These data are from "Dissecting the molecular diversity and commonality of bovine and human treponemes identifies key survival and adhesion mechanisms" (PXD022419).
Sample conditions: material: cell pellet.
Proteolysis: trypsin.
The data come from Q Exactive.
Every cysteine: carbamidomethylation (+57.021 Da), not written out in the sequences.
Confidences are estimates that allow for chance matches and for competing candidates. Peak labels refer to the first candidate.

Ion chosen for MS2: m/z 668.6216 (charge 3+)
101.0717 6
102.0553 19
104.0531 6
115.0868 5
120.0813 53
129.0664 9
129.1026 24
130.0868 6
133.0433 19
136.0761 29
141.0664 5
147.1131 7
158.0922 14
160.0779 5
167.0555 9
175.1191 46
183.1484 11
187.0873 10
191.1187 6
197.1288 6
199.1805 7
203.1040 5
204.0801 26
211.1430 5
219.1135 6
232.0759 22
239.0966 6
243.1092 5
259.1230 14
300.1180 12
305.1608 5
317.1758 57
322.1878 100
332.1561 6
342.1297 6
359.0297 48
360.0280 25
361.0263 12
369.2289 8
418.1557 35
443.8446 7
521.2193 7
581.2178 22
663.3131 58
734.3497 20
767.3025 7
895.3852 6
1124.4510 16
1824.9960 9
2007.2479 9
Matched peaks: y1 +R = 175.1191, y2 +F = 322.1878, y3 2+ +D = 219.1135, y5 +PE = 663.3131, y5 2+ = 332.1561, y6 +A = 734.3497, b2 +CA = 232.0759, b3 +W = 418.1557, b4 +Y = 581.2178, b5 +W = 767.3025, y1-NH3 = 158.0922, y2-NH3 = 305.1608, a1 = 133.0433, a2 = 204.0801, int(PED) = 342.1297, immonium E = 102.0553, immonium F = 120.0813, immonium Y = 136.0761
ID: CAWYWITECAPEDFR, probability 99%
Mods: only the fixed ones; Elemental formula: C91H122N22O26S2; Intensity explained: 57%; Bonds covered: 9 of 14; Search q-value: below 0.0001; Residues whose order the peaks leave open: C1-A2, I6-C9, P11-E12